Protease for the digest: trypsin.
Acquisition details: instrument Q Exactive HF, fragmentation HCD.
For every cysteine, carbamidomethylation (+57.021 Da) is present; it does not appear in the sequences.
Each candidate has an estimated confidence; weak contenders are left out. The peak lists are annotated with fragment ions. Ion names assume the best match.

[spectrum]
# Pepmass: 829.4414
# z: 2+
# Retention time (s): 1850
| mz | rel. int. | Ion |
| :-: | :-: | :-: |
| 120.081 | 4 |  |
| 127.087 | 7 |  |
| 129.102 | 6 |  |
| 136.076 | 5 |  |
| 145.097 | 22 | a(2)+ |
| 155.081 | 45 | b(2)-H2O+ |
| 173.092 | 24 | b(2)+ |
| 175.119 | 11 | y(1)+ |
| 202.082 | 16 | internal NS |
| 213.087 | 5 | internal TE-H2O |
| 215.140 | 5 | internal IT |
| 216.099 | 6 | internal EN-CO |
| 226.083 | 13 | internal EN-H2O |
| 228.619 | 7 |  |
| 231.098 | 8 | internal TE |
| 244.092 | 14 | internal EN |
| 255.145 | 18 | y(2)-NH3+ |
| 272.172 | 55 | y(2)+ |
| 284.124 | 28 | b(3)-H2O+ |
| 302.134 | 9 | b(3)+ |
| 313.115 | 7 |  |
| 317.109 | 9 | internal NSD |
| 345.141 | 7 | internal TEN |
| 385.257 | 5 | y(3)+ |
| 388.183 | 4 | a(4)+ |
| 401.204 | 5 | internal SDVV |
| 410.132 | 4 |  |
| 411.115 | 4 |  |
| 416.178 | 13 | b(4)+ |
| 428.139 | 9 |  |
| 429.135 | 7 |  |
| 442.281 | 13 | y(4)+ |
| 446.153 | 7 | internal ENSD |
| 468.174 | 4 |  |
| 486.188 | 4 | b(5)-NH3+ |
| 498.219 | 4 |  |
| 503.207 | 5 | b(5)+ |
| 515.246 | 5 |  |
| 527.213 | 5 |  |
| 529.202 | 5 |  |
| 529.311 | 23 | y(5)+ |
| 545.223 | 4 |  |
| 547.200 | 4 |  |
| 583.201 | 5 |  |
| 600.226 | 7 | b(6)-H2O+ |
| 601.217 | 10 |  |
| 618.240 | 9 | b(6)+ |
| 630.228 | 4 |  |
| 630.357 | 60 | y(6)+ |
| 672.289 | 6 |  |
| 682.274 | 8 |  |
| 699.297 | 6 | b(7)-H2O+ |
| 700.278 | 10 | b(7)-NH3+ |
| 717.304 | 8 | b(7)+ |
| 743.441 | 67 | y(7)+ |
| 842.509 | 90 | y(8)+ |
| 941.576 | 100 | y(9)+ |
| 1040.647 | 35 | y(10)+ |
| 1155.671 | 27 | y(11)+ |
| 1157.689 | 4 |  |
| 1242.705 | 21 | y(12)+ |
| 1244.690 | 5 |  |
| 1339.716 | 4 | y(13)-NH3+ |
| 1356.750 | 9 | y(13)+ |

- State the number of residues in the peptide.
  Peptide length = 16 residues.

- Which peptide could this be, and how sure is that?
  ATENSDVVVITSGIPR (high)

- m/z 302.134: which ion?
  m/z 302.134 is identified as b(3)+, representing the first 3 residues (ATE), charge 1+.

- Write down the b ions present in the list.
  b2, b3, b4, b5, b6 and b7.

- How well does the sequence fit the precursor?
  m/z (calc) = 829.4414; error = 0.0 ppm.